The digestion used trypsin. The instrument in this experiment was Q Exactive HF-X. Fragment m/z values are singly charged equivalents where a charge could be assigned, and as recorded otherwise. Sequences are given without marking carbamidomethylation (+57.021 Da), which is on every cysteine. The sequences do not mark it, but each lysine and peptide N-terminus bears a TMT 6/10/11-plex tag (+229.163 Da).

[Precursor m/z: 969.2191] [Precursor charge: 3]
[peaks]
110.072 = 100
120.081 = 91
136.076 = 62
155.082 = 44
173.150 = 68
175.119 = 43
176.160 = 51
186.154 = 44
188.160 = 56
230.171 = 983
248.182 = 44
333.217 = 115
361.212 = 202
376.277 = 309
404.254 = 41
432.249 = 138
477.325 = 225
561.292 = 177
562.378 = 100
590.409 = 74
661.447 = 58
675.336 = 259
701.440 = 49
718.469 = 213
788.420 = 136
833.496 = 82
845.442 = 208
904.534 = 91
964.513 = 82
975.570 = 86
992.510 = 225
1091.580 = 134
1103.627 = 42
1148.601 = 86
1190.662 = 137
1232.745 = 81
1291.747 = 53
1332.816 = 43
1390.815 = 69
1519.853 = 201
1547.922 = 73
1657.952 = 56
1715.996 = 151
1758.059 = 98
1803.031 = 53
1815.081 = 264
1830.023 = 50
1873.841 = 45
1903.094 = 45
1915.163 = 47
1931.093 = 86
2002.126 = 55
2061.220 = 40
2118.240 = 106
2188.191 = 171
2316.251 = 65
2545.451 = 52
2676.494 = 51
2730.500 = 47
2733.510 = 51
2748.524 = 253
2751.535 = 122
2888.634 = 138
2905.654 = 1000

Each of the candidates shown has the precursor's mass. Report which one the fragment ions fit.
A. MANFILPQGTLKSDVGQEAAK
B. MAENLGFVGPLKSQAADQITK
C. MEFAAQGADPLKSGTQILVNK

Option B.

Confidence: near certain, 99%
Matched peaks: 120.081 is immonium F | 155.082 is GP internal | 230.171 is whole tag | 333.217 is a1+ | 361.212 is b1+ | 376.277 is y1+ | 404.254 is a2+ | 432.249 is b2+ | 477.325 is y2+ | 561.292 is b3+ | 590.409 is y3+ | 675.336 is b4+ | 701.440 is y4-NH3+ | 718.469 is y4+ | 788.420 is b5+ | 833.496 is y5+ | 845.442 is b6+ | 904.534 is y6+ | 964.513 is a7+ | 975.570 is y7+ | 992.510 is b7+ | 1091.580 is b8+ | 1103.627 is y8+ | 1148.601 is b9+ | 1190.662 is y9+ | 1547.922 is y10+ | 1715.996 is b12+ | 1758.059 is y12+ | 1803.031 is b13+ | 1815.081 is y13+ | 1903.094 is a14+ | 1931.093 is b14+ | 2002.126 is b15+ | 2061.220 is y15+ | 2118.240 is y16+ | 2188.191 is b17+ | 2316.251 is b18+ | 2545.451 is y20+ | 2905.654 is precursor+